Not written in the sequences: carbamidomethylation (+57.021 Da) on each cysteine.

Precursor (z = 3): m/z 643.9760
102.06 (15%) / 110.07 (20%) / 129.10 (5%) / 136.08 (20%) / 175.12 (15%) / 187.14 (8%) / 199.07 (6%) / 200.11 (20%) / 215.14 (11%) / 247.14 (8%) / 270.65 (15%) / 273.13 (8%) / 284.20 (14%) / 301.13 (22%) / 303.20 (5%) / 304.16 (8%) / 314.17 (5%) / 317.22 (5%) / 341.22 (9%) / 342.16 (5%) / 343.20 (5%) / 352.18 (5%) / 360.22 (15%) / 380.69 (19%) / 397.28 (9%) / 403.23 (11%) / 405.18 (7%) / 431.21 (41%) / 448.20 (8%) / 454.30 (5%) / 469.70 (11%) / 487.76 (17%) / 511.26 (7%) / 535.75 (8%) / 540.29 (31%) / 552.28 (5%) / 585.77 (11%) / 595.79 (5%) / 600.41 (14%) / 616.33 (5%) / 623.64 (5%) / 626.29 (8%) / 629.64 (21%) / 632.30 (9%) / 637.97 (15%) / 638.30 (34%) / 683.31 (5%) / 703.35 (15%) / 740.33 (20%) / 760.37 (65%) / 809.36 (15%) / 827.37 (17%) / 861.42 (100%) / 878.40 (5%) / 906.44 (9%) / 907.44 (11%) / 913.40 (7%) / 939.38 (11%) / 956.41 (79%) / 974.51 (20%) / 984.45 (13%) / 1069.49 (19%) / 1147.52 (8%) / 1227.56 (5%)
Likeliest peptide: [Carbamyl]-RPVDDGGSEITGYHVER [99%]
Chemical formula: C80H124N26O30
Calculated monoisotopic mass: 1928.8977 Da
Protein match: Titin (TTN, Q8WZ42)
Location: 21521-21537
Species: Homo sapiens
Neutral mass: 1928.906 Da
Order not shown by the fragments: P2-D4
Peaks accounted for: 102.06 (imm. E), 110.07 (imm. H), 136.08 (imm. Y), 175.12 (y1), 187.14 (int. IT-CO), 200.11 (b1), 215.14 (int. IT), 270.65 (y4++), 273.13 (int. YH-CO), 301.13 (int. YH), 304.16 (y2), 342.16 (b6++), 352.18 (y5++), 380.69 (y6++), 403.23 (y3), 405.18 (b8-H2O++), 431.21 (y7++), 469.70 (b9-H2O++), 487.76 (y8++), 511.26 (b4), 540.29 (y4), 552.28 (y9++), 585.77 (b11++), 595.79 (y10++), 626.29 (b5), 637.97 (p-H2O+++), 638.30 (p-NH3+++), 683.31 (b6), 703.35 (y5), 740.33 (b7), 760.37 (y6), 809.36 (b8-H2O), 827.37 (b8), 861.42 (y7), 878.40 (b16++), 939.38 (b9-NH3), 956.41 (b9), 974.51 (y8), 1069.49 (b10), 1227.56 (b12)

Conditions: The sample was obtained from Homo sapiens. enzyme=trypsin. MS2 fragmentation method: HCD.